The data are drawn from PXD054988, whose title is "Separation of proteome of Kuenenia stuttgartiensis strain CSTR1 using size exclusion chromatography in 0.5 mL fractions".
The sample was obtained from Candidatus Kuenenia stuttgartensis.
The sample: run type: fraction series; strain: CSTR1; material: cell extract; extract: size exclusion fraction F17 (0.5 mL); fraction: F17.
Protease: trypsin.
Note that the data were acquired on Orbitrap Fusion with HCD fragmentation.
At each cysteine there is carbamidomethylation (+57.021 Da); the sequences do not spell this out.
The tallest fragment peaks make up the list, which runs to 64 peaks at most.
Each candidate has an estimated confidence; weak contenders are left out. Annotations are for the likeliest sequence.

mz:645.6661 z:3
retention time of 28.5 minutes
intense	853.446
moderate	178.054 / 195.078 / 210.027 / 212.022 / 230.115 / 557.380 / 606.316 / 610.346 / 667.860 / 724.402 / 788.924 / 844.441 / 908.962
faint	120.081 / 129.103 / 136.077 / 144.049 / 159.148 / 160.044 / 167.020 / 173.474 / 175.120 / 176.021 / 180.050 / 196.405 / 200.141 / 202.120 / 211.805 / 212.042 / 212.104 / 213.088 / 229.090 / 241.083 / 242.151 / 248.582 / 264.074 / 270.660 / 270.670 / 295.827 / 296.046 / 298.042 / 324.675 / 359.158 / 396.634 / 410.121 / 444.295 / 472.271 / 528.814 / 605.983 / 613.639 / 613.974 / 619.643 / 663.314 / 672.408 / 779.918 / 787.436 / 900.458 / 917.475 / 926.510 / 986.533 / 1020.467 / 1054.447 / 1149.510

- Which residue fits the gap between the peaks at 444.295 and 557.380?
  A residue mass of 113.084, that of leucine or isoleucine (L/I), matches the observed gap of 113.085.

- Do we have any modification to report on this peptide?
  None to report.

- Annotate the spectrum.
  136.077 Y immonium
175.120 y1
202.120 a2
212.104 b2-18
213.088 b2-17
230.115 b2
359.158 b3
444.295 y4
472.271 y8^2+
528.814 y9^2+
557.380 y5
610.346 y10^2+
667.860 y11^2+
672.408 y6
724.402 y12^2+
779.918 y13-18^2+
787.436 y7
788.924 y13^2+
844.441 y14-18^2+
853.446 y14^2+
908.962 y15-17^2+
917.475 y15^2+
926.510 y8-17

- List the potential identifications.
  TQEELDYLRDDLGLVR
Confidence: near certain, 99%

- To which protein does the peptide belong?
  Hydrazine synthase subunit beta (kuste2859, Q1Q0T4, Kuenenia stuttgartiensis), residues 328 to 343 (shared; other genes: 2).

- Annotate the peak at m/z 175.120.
  The signal at m/z 175.120 corresponds to y1, namely the last residue (R), charge 1+.

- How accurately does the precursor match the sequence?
  Theoretical m/z 645.6654; mass error +1.0 ppm.

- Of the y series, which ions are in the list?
  y1, y4, y5, y6, y7, y8, y9, y10, y11, y12, y13, y14 and y15.